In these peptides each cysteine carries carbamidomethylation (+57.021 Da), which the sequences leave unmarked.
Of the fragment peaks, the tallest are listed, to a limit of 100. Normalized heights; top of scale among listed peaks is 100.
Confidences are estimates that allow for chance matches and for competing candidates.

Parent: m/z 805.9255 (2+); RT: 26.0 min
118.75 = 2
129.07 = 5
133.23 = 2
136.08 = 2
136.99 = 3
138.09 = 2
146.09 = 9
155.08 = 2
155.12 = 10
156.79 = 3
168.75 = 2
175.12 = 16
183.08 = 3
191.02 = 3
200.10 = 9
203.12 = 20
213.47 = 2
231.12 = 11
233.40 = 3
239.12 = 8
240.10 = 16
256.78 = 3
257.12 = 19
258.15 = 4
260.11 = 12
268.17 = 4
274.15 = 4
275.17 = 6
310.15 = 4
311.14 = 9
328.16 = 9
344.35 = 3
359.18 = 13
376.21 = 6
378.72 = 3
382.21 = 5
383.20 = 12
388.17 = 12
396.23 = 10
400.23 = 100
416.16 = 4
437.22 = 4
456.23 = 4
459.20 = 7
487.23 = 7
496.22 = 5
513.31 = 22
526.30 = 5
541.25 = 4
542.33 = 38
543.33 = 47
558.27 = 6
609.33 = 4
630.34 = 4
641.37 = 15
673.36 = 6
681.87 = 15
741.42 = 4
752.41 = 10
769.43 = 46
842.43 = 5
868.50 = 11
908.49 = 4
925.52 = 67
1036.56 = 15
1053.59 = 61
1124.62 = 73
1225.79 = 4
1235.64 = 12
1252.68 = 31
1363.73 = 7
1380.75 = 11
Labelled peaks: 400.23 is y(3), 1124.62 is y(10), 925.52 is y(8), 1053.59 is y(9), 769.43 is y(6), 1252.68 is y(11), 513.31 is y(4), 203.12 is a(2), 257.12 is int. QQ, 175.12 is y(1), 1036.56 is y(9)-NH3, 641.37 is y(5), 359.18 is b(3), 383.20 is y(3)-NH3, 260.11 is int. MQ, 1235.64 is y(11)-NH3, 388.17 is int. MQQ, 1380.75 is y(12), 231.12 is b(2), 868.50 is y(7), 752.41 is y(6)-NH3, 328.16 is int. QQA, 200.10 is int. QA, 459.20 is int. MQQA, 487.23 is b(4), 558.27 is b(5), 842.43 is b(8), 541.25 is b(5)-NH3, 908.49 is y(8)-NH3
Top hit: VMQQAQGVQQLPQR
Confidence: 99%
Elemental formula: C67H115N23O21S
Cleavages seen: 11 of 13
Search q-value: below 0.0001
Species: Gibberella zeae
Neutral mass: 1609.836 Da
Residues whose order the peaks leave open: V1-M2, P12-Q13

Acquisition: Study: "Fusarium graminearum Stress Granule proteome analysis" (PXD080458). Material from Fusarium graminearum was analysed. Recorded for this sample: extract: stress granule-enriched fraction. Digestion was done with trypsin. These spectra were measured on Q Exactive.